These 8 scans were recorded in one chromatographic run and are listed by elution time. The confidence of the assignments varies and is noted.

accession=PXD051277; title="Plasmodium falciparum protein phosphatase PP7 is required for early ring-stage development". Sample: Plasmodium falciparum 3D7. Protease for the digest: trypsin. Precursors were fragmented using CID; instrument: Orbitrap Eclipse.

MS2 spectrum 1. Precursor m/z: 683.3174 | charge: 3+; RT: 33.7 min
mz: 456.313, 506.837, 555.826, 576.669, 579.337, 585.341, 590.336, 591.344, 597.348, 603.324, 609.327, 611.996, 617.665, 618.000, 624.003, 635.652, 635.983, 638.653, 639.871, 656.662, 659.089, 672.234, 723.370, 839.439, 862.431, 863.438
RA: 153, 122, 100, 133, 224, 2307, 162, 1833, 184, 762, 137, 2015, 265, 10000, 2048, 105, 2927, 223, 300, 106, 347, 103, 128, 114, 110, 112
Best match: [+229.1629]-VRK[+229.1629]S[+79.9663]TS[+79.9663]VS[+79.9663]NSER (prob. 0.55) / [+229.1629]-VRK[+229.1629]S[+79.9663]TS[+79.9663]VSNS[+79.9663]ER (prob. 0.20) / [+229.1629]-VRK[+229.1629]ST[+79.9663]S[+79.9663]VS[+79.9663]NSER (prob. 0.05)
Annotation (top candidate):
456.313,b4-H3PO4++
506.837,b5-H3PO4++
555.826,b5++
590.336,b6-H3PO4++
639.871,b7-H3PO4++
672.234,y5
723.370,b8-H3PO4++

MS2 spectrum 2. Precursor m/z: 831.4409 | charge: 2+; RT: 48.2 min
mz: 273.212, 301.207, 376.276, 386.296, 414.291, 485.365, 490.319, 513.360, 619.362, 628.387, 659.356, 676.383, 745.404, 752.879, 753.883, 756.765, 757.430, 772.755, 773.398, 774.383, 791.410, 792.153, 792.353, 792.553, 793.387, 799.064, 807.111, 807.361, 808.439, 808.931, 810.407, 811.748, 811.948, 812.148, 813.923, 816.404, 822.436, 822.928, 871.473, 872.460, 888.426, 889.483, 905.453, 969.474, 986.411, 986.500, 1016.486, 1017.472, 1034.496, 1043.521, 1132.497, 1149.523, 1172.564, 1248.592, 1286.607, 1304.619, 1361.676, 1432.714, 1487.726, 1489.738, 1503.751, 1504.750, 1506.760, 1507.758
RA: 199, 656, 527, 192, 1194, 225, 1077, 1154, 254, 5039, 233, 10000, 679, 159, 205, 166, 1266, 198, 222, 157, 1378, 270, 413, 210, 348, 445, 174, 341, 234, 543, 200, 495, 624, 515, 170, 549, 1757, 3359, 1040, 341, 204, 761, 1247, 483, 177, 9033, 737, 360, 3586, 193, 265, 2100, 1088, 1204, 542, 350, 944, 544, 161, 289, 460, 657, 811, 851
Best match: [+229.1629]-ALVDENN[+0.9840]GENK[+229.1629] (prob. 0.99)
Modified residues: a TMT 6/10/11-plex tag on the N-terminus, deamidation on N7 and a TMT 6/10/11-plex tag on K11 | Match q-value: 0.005
Annotation:
273.212,a1
301.207,b1
376.276,y1
386.296,a2
414.291,b2
485.365,a3
490.319,y2
513.360,b3
619.362,y3
628.387,b4
659.356,y4-NH3
676.383,y4
757.430,b5
773.398,y5-H2O
774.383,y5-NH3
791.410,y5
822.436,precursor-H2O++
822.928,precursor-NH3++
871.473,b6
888.426,y6-NH3
905.453,y6
969.474,b7-NH3
986.500,b7
1016.486,y7-H2O
1017.472,y7-NH3
1034.496,y7
1043.521,b8
1132.497,y8-NH3
1149.523,y8
1172.564,b9
1248.592,y9
1286.607,b10
1361.676,y10

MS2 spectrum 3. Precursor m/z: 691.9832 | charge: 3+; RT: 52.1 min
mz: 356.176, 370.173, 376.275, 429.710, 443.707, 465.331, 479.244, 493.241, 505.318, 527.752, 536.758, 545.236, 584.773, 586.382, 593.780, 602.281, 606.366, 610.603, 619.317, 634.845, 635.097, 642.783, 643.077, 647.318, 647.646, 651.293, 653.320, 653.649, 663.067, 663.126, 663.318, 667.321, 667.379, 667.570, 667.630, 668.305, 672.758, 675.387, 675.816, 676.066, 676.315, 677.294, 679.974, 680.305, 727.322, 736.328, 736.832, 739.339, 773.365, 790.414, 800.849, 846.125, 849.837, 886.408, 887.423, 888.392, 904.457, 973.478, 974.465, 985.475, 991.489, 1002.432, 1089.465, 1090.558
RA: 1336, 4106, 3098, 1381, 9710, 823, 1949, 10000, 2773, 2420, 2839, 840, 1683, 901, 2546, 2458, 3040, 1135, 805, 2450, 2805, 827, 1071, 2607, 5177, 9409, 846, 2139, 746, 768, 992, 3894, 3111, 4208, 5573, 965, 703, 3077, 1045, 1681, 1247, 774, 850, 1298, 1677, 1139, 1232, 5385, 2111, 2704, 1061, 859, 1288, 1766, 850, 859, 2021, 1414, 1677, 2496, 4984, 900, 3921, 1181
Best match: [+229.1629]-PC[+57.0215]DHFVSNDS[+79.9663]TEK[+229.1629] (prob. 0.90) / [+229.1629]-PC[+57.0215]DHFVSNDST[+79.9663]EK[+229.1629] (prob. 0.05)
Modified residues: a TMT 6/10/11-plex tag on the N-terminus, carbamidomethylation on C2, phosphorylation on S10 and a TMT 6/10/11-plex tag on K13
Annotation (top candidate):
370.173,b4++
376.275,y1
443.707,b5++
493.241,b6++
505.318,y2
527.752,b7-H2O++
536.758,b7++
545.236,y7++
584.773,b8-H2O++
593.780,b8++
602.281,b3
606.366,y3
619.317,y9-H3PO4++
642.783,b9-NH3++
651.293,b9++
668.305,y9++
675.387,y4-H3PO4
736.328,b11-H3PO4++
736.832,y10++
739.339,b4
773.365,y4
790.414,y5-H3PO4
800.849,b12-H3PO4++
849.837,b12++
886.408,b5
888.392,y5
904.457,y6-H3PO4
985.475,b6
991.489,y7-H3PO4
1002.432,y6
1089.465,y7
1090.558,y8-H3PO4

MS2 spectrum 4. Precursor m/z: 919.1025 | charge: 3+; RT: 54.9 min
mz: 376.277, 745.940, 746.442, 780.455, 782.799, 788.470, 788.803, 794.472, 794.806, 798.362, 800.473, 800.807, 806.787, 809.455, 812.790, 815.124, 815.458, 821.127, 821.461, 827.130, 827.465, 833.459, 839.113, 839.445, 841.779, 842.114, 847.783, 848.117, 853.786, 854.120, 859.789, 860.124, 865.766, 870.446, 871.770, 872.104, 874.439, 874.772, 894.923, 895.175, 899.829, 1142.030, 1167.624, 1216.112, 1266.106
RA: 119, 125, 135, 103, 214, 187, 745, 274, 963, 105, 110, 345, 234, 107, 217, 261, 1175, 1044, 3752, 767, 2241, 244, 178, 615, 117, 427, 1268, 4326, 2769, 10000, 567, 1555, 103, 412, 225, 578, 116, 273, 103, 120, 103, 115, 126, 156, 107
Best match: [+229.1629]-S[+79.9663]LEHK[+229.1629]K[+229.1629]S[+79.9663]TTS[+79.9663]EGS[+79.9663]K[+229.1629] (prob. 0.35) / [+229.1629]-S[+79.9663]LEHK[+229.1629]K[+229.1629]STT[+79.9663]S[+79.9663]EGS[+79.9663]K[+229.1629] (prob. 0.05) / [+229.1629]-S[+79.9663]LEHK[+229.1629]K[+229.1629]ST[+79.9663]TS[+79.9663]EGS[+79.9663]K[+229.1629] (prob. 0.05) / [+229.1629]-S[+79.9663]LEHK[+229.1629]K[+229.1629]S[+79.9663]TT[+79.9663]S[+79.9663]EGSK[+229.1629] (prob. 0.05)
Annotation (top candidate):
376.277,y1
745.940,b6++
746.442,b6++ M+1
780.455,b7-H3PO4++
798.362,y5-H3PO4

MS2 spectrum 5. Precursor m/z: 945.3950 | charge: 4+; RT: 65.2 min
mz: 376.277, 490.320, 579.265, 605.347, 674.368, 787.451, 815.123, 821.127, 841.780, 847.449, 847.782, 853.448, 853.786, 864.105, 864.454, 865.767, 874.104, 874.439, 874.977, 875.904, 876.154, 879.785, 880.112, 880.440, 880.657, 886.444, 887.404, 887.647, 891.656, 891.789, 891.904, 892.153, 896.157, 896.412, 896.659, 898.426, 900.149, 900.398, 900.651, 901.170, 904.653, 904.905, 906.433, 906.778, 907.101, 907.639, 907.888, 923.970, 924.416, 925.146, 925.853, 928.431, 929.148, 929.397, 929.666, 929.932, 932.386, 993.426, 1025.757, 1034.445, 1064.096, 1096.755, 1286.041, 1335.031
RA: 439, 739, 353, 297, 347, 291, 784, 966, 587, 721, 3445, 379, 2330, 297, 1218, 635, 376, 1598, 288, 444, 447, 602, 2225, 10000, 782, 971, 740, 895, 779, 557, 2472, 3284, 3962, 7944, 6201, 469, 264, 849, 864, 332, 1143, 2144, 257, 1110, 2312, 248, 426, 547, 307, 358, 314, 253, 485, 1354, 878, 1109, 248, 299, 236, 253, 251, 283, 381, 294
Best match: [+229.1629]-SM[+15.9949]DNHMYNNTYSNEHNNYIHS[+79.9663]LS[+79.9663]DNK[+229.1629] via the M+2 peak (prob. 0.15) / [+229.1629]-SM[+15.9949]DNHMY[+79.9663]NNTYSNEHNNYIHSLS[+79.9663]DNK[+229.1629] via the M+2 peak (prob. 0.10) / [+229.1629]-SM[+15.9949]DNHMYNNTYS[+79.9663]NEHNNYIHSLS[+79.9663]DNK[+229.1629] via the M+2 peak (prob. 0.10) / [+229.1629]-SM[+15.9949]DNHMYNNT[+79.9663]YSNEHNNYIHSLS[+79.9663]DNK[+229.1629] via the M+2 peak (prob. 0.05)
Annotation (top candidate):
376.277,y1
490.320,y2
579.265,b3
605.347,y3
674.368,y4-H3PO4
787.451,y5-H3PO4
1286.041,b19-NH3++

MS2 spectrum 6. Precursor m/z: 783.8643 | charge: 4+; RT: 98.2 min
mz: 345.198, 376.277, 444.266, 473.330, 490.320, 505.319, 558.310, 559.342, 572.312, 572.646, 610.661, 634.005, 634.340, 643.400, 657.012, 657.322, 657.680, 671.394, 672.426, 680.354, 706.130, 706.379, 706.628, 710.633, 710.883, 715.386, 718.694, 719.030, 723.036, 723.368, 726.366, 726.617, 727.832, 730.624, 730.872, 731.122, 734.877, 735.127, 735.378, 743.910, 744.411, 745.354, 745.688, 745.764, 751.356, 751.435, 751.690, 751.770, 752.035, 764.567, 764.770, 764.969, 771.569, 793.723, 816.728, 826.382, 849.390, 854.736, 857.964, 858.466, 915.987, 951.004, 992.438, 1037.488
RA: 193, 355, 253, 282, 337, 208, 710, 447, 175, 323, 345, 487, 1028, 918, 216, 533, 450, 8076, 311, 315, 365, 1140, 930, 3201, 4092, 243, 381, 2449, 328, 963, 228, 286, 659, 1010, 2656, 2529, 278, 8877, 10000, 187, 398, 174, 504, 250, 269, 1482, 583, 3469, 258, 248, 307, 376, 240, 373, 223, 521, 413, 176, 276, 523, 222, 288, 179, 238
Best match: [+229.1629]-NK[+229.1629]IENYEHIDNAS[+79.9663]S[+79.9663]EIS[+79.9663]NK[+229.1629] (prob. 0.75)
Annotation:
376.277,y1
490.320,y2
559.342,y3-H3PO4
572.312,b10+++
572.646,b10+++ M+1
634.005,b12+++
634.340,b12+++ M+1
657.322,y3
672.426,y4-H3PO4
730.624,y15+++
743.910,b8++
857.964,b10++
858.466,b10++ M+1

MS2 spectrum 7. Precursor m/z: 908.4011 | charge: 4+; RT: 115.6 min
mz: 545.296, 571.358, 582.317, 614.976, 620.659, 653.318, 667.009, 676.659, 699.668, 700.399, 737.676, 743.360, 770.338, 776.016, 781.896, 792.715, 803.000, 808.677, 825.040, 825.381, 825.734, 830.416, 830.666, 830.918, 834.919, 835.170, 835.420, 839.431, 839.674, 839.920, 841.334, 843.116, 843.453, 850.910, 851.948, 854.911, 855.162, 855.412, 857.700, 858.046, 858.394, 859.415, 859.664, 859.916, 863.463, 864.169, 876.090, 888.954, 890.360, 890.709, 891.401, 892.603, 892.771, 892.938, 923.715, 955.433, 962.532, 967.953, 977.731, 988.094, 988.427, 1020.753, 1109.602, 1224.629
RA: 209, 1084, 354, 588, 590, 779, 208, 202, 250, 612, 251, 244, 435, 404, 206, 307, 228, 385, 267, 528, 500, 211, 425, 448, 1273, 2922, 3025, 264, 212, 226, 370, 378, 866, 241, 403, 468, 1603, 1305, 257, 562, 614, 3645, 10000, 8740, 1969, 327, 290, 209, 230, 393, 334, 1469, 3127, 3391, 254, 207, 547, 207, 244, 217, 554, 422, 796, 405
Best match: [+229.1629]-DEK[+229.1629]EES[+79.9663]NK[+229.1629]DDS[+79.9663]S[+79.9663]DDFVYEPLSVR (prob. 0.75)
Annotation:
545.296,b5++
571.358,y5
614.976,b9+++
653.318,b10+++
700.399,y6
803.000,b13+++
841.334,b14+++
863.463,y7
890.360,b15+++
962.532,y8
977.731,b17+++
1020.753,b18+++
1109.602,y9
1224.629,y10

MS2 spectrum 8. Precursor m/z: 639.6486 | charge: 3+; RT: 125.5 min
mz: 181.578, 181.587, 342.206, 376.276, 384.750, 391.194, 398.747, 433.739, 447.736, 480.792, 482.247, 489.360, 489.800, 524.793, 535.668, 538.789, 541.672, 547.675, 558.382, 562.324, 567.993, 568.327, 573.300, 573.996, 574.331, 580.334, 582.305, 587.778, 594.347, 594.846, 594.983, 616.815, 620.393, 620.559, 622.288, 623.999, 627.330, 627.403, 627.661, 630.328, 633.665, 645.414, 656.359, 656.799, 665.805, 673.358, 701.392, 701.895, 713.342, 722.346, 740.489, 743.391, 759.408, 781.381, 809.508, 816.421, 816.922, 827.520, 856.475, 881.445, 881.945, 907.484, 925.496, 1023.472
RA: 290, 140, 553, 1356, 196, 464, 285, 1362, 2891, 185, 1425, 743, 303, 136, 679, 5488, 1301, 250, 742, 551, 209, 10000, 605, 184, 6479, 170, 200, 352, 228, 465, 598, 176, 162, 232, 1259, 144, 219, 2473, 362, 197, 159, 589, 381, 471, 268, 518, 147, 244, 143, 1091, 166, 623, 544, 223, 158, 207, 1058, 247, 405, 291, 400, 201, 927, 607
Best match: [+229.1629]-RIS[+79.9663]DIS[+79.9663]LSS[+79.9663]LK[+229.1629] (prob. 0.90) / [+229.1629]-RIS[+79.9663]DIS[+79.9663]LS[+79.9663]SLK[+229.1629] (prob. 0.05)
Modified residues: a TMT 6/10/11-plex tag on the N-terminus, phosphorylation on S3, phosphorylation on S6, phosphorylation on S9 and a TMT 6/10/11-plex tag on K11 | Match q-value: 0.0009
Annotation (top candidate):
342.206,b4-H3PO4++
376.276,y1
391.194,b4++
398.747,b5-H3PO4++
447.736,b5++
482.247,b6-H3PO4++
489.360,y2
538.789,b7-H3PO4++
558.382,y3-H3PO4
582.305,b8-H3PO4++
587.778,b7++
622.288,b8-H2O++
645.414,y4-H3PO4
656.359,y3
665.805,b9-H3PO4++
722.346,b10-H3PO4++
743.391,y4
781.381,b4
856.475,y5
925.496,y6-H3PO4
1023.472,y6